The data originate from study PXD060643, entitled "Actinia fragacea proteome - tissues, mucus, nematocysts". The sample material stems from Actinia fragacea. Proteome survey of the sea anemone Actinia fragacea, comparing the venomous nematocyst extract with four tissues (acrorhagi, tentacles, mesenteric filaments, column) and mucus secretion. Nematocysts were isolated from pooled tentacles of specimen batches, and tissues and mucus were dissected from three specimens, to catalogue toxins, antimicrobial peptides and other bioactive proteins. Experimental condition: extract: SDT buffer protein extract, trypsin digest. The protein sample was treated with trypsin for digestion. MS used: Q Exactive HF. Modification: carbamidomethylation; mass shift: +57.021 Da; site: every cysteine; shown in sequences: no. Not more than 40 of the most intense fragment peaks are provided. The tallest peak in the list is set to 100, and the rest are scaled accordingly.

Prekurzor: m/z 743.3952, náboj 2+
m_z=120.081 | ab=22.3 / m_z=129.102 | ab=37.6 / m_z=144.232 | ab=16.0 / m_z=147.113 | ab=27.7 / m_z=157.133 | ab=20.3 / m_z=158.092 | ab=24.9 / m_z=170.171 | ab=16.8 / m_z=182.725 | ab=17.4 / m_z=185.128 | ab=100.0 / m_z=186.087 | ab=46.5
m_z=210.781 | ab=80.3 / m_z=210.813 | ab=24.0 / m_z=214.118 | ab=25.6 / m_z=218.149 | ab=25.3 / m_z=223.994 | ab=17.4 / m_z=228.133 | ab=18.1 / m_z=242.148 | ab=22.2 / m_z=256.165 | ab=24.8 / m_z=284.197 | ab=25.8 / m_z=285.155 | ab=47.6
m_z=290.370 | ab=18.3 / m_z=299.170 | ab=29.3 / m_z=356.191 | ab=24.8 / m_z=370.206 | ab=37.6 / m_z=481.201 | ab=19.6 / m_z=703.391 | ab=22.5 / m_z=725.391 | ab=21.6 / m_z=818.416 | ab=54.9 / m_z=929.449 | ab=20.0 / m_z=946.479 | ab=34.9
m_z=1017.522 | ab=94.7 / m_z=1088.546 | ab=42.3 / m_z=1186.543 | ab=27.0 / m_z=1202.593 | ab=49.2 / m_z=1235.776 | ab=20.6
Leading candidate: LAVNAAQDSADLVAK
P(correct): 90%
Runners-up: n/a
PTMs: none | Elemental formula: C63H108N18O23 | Precursor error: -5.1 ppm | Intensity explained: 63% | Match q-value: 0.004 | Protein: T-complex protein 1 subunit alpha (LOC116288248, A0A6P8H3E5) | Protein positions: 458-472 | Measured neutral mass: 1484.776 Da
Identified fragments: 185.128 (b2), 1017.522 (y10), 818.416 (y8), 1202.593 (y12), 285.155 (internal AVN), 186.087 (internal NA), 1088.546 (y11), 129.102 (y1-H2O), 946.479 (y9), 147.113 (y1), 284.197 (b3), 214.118 (internal VN), 218.149 (y2), 158.092 (internal NA-CO), 356.191 (internal AVNA), 703.391 (y7), 157.133 (a2), 929.449 (y9-NH3)